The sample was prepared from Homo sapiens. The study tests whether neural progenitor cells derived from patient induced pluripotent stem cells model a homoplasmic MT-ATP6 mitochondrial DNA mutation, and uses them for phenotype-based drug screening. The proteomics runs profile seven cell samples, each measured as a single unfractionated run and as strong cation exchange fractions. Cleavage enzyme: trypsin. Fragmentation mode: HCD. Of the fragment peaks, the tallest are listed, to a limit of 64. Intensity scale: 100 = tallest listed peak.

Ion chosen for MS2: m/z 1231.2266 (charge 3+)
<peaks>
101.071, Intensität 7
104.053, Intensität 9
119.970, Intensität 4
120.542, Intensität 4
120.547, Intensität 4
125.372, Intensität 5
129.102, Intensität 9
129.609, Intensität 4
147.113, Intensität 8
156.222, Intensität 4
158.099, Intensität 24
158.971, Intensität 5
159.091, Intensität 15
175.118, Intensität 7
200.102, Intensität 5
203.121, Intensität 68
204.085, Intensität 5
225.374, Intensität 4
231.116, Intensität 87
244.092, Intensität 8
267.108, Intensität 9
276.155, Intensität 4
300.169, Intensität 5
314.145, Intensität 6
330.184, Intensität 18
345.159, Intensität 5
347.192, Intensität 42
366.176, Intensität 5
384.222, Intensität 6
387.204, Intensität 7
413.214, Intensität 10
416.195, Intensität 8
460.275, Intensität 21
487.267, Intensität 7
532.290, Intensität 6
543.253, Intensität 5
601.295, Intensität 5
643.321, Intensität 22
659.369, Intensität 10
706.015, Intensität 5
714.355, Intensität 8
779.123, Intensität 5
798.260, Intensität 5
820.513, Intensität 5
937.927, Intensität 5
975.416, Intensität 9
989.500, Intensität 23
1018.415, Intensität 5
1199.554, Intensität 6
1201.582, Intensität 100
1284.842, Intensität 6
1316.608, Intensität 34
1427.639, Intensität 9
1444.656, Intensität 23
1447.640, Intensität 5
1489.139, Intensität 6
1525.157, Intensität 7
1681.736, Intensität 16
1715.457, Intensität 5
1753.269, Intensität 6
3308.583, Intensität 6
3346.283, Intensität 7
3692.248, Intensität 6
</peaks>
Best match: MVVGGAQAGDAGTYHC[+57.0215]TAAEWIQDPDGSWAQIAEK at M+1
Match confidence: very likely, 90%
Alternative assignments: nothing close
Modifications: carbamidomethylation on C16 | Formula: C159H236N44O54S2 | Protein: Immunoglobulin superfamily member 8 (IGSF8, Q969P0) | Taxon: Homo sapiens | Precursor neutral mass: 3690.658 Da (M+1 peak)
Fragment matches:
101.071,imm Q
104.053,imm M
129.102,y1-H2O
147.113,y1
159.091,imm W
200.102,AQ internal
203.121,a2
231.116,b2
244.092,QD internal
276.155,y2
300.169,WI internal
314.145,GGAQ internal
330.184,b3
347.192,y3
384.222,AQIA internal
387.204,b4
460.275,y4
543.253,WIQD internal
601.295,y11(2+)
643.321,b7
659.369,y6
714.355,b8
989.500,y9
1201.582,y11
1316.608,y12
1427.639,y13-NH3
1444.656,y13
1489.139,y27(2+)